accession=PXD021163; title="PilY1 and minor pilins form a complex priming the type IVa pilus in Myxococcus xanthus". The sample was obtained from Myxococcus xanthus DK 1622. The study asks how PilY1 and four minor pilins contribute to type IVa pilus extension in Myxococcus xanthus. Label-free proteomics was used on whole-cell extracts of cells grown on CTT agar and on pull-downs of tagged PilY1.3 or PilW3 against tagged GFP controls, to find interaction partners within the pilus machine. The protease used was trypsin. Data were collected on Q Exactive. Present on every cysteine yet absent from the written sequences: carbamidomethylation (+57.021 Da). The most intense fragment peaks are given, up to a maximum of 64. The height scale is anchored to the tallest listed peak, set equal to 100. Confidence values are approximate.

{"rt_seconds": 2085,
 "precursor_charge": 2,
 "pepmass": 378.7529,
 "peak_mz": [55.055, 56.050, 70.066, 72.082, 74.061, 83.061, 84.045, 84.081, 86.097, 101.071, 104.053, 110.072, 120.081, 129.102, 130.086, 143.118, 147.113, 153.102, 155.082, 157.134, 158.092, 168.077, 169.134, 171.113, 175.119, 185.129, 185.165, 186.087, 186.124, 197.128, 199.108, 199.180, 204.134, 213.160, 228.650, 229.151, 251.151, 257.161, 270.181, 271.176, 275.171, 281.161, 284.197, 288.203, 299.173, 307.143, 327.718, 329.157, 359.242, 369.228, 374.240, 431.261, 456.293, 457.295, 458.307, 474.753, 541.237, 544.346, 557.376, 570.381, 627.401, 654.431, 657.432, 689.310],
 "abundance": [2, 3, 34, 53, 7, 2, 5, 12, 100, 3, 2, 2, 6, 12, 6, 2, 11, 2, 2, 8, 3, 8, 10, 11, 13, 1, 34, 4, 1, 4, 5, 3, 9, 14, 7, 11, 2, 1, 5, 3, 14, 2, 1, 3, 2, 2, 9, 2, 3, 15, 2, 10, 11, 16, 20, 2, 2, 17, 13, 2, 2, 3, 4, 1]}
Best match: VLLGVAGK [0.99]
Modifications: none; Elemental formula: C35H65N9O9; Theoretical neutral mass: 755.4905 Da; Mass error: +1.0 ppm; Organism: Myxococcus xanthus; Precursor neutral mass: 755.491 Da; Order not shown by the fragments: none
Matched peaks: 86.097 (L/I immonium); 72.082 (V immonium); 185.165 (a2); 544.346 (y6); 275.171 (y3); 213.160 (b2); 84.081 (K-17 immonium); 129.102 (y1-18); 147.113 (y1); 171.113 (LG internal); 431.261 (y5); 204.134 (y2); 130.086 (y1-17); 270.181 (LGV internal); 657.432 (y7); 143.118 (LG-28 internal); 374.240 (y4); 257.161 (y3-18); 186.124 (y2-18); 284.197 (LLG internal)